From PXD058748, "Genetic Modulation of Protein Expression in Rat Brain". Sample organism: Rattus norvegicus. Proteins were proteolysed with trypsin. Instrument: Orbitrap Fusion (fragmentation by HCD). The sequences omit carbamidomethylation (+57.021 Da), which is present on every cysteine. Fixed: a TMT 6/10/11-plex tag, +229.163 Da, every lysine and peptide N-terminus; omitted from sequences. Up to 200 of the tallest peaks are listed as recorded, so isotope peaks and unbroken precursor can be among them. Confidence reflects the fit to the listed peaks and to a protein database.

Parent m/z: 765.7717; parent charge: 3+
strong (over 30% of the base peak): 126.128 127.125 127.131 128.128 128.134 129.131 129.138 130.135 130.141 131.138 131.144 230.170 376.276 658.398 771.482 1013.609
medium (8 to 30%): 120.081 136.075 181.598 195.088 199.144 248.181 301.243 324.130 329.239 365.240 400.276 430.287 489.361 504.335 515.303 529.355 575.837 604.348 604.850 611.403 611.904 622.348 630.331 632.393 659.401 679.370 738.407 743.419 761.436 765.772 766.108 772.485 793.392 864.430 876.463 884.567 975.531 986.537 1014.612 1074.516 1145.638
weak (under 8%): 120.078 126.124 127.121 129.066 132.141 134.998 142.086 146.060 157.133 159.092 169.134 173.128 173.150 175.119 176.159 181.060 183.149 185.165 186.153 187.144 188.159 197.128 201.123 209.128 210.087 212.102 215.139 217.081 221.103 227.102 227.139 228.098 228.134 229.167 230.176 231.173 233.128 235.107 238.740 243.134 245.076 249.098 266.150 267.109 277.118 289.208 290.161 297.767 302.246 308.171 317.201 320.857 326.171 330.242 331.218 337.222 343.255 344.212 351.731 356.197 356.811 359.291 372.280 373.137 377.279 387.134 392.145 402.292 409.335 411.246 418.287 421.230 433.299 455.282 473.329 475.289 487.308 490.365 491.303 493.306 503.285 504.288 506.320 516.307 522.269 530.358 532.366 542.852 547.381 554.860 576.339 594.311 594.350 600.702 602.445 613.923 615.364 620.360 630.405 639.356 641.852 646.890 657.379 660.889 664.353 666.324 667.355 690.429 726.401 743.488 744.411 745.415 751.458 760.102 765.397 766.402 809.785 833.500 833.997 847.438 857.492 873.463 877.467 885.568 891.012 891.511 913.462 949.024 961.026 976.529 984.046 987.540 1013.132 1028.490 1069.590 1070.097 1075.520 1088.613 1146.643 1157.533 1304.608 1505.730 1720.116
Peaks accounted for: {"126.124": "reporter", "126.128": "reporter", "127.121": "reporter", "127.125": "reporter", "127.131": "reporter", "128.128": "reporter", "128.134": "reporter", "129.131": "reporter", "129.138": "reporter", "130.135": "reporter", "130.141": "reporter", "131.138": "reporter", "131.144": "reporter", "132.141": "reporter M+1", "195.088": "internal-HG", "215.139": "internal-EI-CO", "217.081": "internal-DE-CO", "230.170": "intact tag", "231.173": "intact tag M+1", "243.134": "internal-EI", "245.076": "internal-DE", "249.098": "internal-EH-H2O", "267.109": "internal-EH", "289.208": "a1", "308.171": "internal-HGL", "317.201": "b1", "324.130": "internal-EHG", "373.137": "internal-DEQ", "376.276": "y1", "377.279": "y1 M+1", "402.292": "a2", "430.287": "b2", "487.308": "y2-NH3", "504.335": "y2", "529.355": "b3", "530.358": "b3 M+1", "575.837": "b8++", "576.339": "b8++ M+1", "604.348": "b9++", "604.850": "b9++ M+1", "615.364": "y3-NH3", "630.405": "a4", "632.393": "y3", "641.852": "y9++", "658.398": "b4", "659.401": "b4 M+1", "660.889": "b10++", "743.419": "y4-H2O", "743.488": "a5", "744.411": "y4-NH3", "745.415": "y4-NH3 M+1", "760.102": "precursor-NH3+++", "761.436": "y4", "765.772": "precursor+++", "766.108": "precursor+++ M+1", "771.482": "b5", "772.485": "b5 M+1", "876.463": "y5", "877.467": "y5 M+1", "884.567": "b6", "885.568": "b6 M+1", "975.531": "y6", "976.529": "y6 M+1", "1013.609": "b7", "1014.612": "b7 M+1", "1088.613": "y7", "1145.638": "y8", "1146.643": "y8 M+1"}
Possible sequences:
* SLVEIIEHGLVDEQQK (99%)
Elemental formula: C96[13C]8H173N23[15N]2O32 | Calculated mass: 2294.2888 Da | Error: +2.0 ppm | Explained intensity: 64% | Species: Rattus norvegicus | Measured neutral mass: 2294.293 Da | Order not shown by the fragments: none